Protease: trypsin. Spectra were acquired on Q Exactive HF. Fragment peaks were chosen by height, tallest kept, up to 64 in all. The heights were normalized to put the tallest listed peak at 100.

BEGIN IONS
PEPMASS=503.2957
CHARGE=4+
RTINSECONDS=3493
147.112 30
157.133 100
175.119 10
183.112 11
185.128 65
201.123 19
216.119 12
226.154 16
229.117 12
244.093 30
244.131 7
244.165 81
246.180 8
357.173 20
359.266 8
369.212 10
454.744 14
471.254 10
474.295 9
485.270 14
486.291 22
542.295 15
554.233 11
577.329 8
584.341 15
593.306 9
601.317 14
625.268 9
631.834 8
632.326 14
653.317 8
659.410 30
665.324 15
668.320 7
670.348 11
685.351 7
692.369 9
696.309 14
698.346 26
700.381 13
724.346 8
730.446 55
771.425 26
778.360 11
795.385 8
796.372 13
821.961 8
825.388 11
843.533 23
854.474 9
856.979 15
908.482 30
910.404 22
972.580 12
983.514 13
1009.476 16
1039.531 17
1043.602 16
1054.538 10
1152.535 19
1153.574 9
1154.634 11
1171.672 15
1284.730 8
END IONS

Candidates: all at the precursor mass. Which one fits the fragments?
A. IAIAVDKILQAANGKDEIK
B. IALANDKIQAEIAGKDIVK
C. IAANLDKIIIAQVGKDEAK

IALANDKIQAEIAGKDIVK, listed as B. Matched b and y ions by option: 3 for A, 13 for B and 4 for C.

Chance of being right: 99%
Labelled peaks:
y(1): 147.112
y(2): 246.180
y(3): 359.266
y(4): 474.295
y(6): 659.410
y(7): 730.446
y(8): 843.533
y(9): 972.580
y(10): 1043.602
y(11): 1171.672
y(12): 1284.730
y(16)^2+: 856.979
b(2): 185.128
y(11)-NH3: 1154.634
y(11)-H2O^2+: 577.329
a(2): 157.133
internal NDKI: 471.254
internal DKIQ: 485.270